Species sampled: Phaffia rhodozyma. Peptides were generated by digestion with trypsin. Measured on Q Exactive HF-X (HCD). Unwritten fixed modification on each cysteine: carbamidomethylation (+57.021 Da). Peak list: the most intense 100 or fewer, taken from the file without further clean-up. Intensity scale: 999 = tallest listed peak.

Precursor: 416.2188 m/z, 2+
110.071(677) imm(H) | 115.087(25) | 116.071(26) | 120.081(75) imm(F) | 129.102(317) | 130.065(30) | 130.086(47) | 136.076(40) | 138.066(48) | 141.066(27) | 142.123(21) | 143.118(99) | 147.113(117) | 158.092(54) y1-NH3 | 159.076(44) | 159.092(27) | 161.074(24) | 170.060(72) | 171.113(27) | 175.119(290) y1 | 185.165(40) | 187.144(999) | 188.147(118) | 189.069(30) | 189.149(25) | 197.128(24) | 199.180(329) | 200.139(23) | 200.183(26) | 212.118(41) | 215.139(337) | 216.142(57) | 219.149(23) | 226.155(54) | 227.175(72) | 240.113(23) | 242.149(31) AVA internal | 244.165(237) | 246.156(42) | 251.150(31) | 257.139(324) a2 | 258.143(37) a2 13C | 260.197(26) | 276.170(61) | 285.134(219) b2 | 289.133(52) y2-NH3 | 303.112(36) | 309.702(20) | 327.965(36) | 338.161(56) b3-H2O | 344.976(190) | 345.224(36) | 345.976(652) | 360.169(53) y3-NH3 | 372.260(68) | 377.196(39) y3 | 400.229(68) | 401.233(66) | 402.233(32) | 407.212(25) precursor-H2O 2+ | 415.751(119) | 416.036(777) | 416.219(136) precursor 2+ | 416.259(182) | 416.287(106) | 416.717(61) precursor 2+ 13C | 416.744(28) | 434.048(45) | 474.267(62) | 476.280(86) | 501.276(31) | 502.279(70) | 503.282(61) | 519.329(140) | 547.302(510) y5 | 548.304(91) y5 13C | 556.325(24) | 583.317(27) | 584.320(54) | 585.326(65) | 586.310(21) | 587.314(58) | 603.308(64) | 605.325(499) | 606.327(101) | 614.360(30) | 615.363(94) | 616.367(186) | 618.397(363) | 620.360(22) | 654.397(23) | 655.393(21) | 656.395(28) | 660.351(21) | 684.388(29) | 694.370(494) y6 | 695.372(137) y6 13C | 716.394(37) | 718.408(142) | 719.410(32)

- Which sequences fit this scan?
  HFAVAMR
Estimated probability: 85%

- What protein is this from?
  Ribosomal protein S21 (A0A0F7SNP2), residues 246 to 252.

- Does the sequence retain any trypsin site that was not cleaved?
  No.

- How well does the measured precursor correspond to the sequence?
  The calculated value is m/z 416.2183, and the resulting error is +1.1 ppm.

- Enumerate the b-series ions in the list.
  b2.